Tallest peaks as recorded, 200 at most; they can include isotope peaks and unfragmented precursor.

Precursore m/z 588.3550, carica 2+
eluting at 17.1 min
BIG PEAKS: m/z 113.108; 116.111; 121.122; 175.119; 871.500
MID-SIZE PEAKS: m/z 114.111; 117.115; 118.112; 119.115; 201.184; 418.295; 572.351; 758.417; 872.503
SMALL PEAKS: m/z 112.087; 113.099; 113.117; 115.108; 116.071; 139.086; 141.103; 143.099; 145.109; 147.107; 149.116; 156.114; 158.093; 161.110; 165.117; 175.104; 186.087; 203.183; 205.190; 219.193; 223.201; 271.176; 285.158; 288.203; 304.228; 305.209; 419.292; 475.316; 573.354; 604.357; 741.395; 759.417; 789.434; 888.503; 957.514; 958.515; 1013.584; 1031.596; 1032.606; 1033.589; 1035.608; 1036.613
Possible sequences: {"[+304.2054]-LGEGQVIR": 0.99}
Elemental formula: C44[13C]7H90N15[15N]O15
Calculated monoisotopic mass: 1174.6977 Da
Share of listed intensity explained: 71%
Bond coverage: 6 of 7
Precursor neutral mass: 1174.695 Da
Order not fixed by the main ion series: G4-Q5
Peak assignments:
175.119  y1 +R
288.203  y2 +I
572.351  y5 +GQV
758.417  y7 +GE
418.295  b1 +[+304.2054]-L
475.316  b2 +G
604.357  b3 +E
789.434  b5 +GQ
888.503  b6 +V
158.093  y1-NH3
271.176  y2-NH3
741.395  y7-NH3
186.087  internal GQ
112.087  immonium R-NH3
305.209  intact tag
113.108  tag reporter
113.117  tag reporter
114.111  tag reporter
115.108  tag reporter
116.111  tag reporter
117.115  tag reporter
118.112  tag reporter
119.115  tag reporter
121.122  tag reporter
573.354  y5 13C
759.417  y7 13C

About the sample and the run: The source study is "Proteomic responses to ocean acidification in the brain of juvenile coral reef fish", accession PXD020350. The sample was taken from Acanthochromis polyacanthus. The sample: material: whole brain; time: juvenile, 5 weeks old; extract: protein, tryptic peptides, SCX fractionated; mixed channels: control and elevated CO2 (short-term, long-term, inter-generational) for sensitive and tolerant parental phenotypes. Enzyme used for proteolysis: trypsin. The measurements were made on Q Exactive HF.